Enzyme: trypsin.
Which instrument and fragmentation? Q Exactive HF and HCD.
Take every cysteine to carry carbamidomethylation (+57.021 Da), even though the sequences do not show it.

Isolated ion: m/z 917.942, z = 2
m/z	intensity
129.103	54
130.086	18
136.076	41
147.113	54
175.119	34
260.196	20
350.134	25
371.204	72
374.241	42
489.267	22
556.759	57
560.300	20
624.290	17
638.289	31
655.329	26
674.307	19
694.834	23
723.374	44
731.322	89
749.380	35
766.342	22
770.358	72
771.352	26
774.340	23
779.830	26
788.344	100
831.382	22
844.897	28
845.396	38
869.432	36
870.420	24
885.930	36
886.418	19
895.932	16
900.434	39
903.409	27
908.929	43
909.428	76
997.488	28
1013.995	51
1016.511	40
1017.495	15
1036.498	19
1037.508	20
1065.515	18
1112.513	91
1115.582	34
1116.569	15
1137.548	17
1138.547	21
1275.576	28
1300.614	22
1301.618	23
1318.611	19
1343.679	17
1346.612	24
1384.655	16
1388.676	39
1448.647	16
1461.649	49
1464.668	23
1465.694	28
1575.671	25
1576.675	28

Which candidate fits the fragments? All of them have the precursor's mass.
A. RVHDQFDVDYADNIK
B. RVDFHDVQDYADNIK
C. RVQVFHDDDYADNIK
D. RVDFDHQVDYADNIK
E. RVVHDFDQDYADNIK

It is B, RVDFHDVQDYADNIK.

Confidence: 99%
Peak annotations: b(13)++ (788.344), b(9)+ (1112.513), b(12)++ (731.322), prec-NH3++ (909.428), b(6)+ (770.358), b(3)+ (371.204), b(9)++ (556.759), y(1)-H2O+ (129.103), y(1)+ (147.113), b(12)+ (1461.649), y(6)+ (723.374), prec-H2O++ (908.929), y(3)+ (374.241), immonium Y (136.076), b(14)++ M+1 (845.396), b(7)+ (869.432), b(10)++ (638.289), b(8)+ (997.488), b(14)++ (844.897), b(10)+ (1275.576), b(13)+ M+1 (1576.675), b(5)+ (655.329), b(13)-NH3++ (779.830), b(13)+ (1575.671), int. DYA (350.134), b(11)+ (1346.612), y(12)+ (1464.668), y(4)+ (489.267), y(14)-NH3++ (831.382), y(5)+ (560.300), y(2)+ (260.196), a(11)+ (1318.611), y(9)+ (1065.515), y(1)-NH3+ (130.086)